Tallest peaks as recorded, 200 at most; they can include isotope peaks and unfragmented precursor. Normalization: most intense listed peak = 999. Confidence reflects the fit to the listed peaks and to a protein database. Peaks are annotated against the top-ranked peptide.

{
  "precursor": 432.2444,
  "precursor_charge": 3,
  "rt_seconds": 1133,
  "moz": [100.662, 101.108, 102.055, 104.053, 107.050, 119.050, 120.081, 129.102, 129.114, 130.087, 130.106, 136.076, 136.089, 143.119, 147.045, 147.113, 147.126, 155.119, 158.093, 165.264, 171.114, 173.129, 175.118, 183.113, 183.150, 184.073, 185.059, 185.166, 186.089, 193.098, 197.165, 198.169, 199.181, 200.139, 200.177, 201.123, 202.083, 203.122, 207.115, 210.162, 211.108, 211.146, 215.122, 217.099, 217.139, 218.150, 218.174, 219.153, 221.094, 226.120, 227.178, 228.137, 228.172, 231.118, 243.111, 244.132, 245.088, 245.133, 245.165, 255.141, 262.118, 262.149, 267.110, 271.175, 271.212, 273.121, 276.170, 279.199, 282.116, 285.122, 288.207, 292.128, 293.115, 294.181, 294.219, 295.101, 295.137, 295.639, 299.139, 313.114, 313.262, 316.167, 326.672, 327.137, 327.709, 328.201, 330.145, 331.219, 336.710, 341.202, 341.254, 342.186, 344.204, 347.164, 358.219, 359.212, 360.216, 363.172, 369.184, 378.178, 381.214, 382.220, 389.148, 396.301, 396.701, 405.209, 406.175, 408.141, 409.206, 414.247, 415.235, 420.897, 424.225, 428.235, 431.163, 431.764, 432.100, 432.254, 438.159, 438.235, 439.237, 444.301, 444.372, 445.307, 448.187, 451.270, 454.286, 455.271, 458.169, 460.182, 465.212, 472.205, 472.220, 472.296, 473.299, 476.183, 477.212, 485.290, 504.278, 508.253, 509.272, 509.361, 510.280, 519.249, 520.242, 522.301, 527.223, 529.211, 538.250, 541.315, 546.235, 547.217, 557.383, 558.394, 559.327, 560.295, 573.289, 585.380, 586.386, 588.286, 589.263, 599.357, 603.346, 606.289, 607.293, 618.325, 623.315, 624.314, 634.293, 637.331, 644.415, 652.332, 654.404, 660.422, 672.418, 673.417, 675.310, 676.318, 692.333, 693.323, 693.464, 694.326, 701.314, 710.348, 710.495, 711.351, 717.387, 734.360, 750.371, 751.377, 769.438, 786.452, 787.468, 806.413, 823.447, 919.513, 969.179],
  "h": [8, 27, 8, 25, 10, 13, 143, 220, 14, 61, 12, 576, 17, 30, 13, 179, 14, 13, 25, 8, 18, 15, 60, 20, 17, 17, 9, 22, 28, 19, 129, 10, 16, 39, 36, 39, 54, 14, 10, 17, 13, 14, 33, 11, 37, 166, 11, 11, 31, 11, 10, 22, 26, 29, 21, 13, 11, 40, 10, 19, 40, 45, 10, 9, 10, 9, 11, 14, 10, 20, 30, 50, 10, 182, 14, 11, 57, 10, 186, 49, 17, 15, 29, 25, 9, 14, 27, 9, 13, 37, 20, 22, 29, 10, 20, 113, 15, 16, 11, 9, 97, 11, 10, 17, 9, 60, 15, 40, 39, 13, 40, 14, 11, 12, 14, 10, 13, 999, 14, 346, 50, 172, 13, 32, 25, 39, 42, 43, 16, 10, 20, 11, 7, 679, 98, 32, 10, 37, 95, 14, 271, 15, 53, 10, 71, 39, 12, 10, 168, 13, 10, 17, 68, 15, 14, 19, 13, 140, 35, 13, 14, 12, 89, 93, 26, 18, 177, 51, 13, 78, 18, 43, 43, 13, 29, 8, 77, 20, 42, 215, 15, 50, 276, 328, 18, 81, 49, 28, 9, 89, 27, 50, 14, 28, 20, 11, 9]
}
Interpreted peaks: 147.113 y1 +K, 218.150 y2 +A, 381.214 y3 +Y, 438.235 y4 +G, 509.272 y5 +A, 255.141 y5²⁺, 623.315 y6 +N, 710.348 y7 +S, 228.172 b2 +KV, 359.212 b3 +M, 472.296 b4 +I, 585.380 b5 +I, 672.418 b6 +S, 336.710 b6²⁺, 786.452 b7 +N, 129.102 y1-H2O, 130.087 y1-NH3, 200.139 y2-H2O, 201.123 y2-NH3, 211.108 y4-NH3²⁺, 606.289 y6-NH3, 692.333 y7-H2O, 693.323 y7-NH3, 347.164 y7-NH3²⁺, 806.413 y8-NH3, 210.162 b2-H2O, 211.146 b2-NH3, 341.202 b3-H2O, 342.186 b3-NH3, 454.286 b4-H2O, 455.271 b4-NH3, 228.137 b4-NH3²⁺, 654.404 b6-H2O, 101.108 a1, 200.177 a2, 331.219 a3, 444.301 a4, 557.383 a5, 644.415 a6, 158.093 internal-NA-CO, 184.073 internal-SN-H2O, 186.089 internal-NA, 193.098 internal-GY-CO, 199.181 internal-II-CO, 202.083 internal-SN, 203.122 internal-VM-CO, 217.139 internal-MI-CO, 221.094 internal-GY, 227.178 internal-II, 231.118 internal-VM, 243.111 internal-NAG, 245.133 internal-MI, 273.121 internal-SNA, 292.128 internal-AGY, 358.219 internal-MII, 406.175 internal-NAGY, 104.053 imm. M, 136.076 imm. Y, 130.106 y1-H2O iso1, 219.153 y2 iso1, 360.216 b3 iso1, 382.220 y3 iso1, 439.237 y4 iso1, 445.307 a4 iso1, 473.299 b4 iso1, 510.280 y5 iso1, 586.386 b5 iso1, 607.293 y6-NH3 iso1, 624.314 y6 iso1, 673.417 b6 iso1, 694.326 y7-NH3 iso1, 711.351 y7 iso1
First choice: KVMIISNAGYAK (0.99)
Modified residues: none | Backbone bonds with an ion: 10 of 11 | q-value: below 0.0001 | Taxon: Cellulophaga lytica
Another precursor seems to contribute: FNVVTER, charge 2, m/z 432.73; its peaks: 175.118 y1, 262.118 b2, 405.209 y3, 504.278 y4, 603.346 y5, 717.387 y6

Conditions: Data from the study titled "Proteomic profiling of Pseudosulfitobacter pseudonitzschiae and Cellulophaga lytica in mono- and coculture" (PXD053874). Species listed for the study: Cellulophaga lytica and Pseudosulfitobacter pseudonitzschiae. The proteins were cleaved with trypsin. Fragmentation: HCD; instrument: Orbitrap Exploris 480.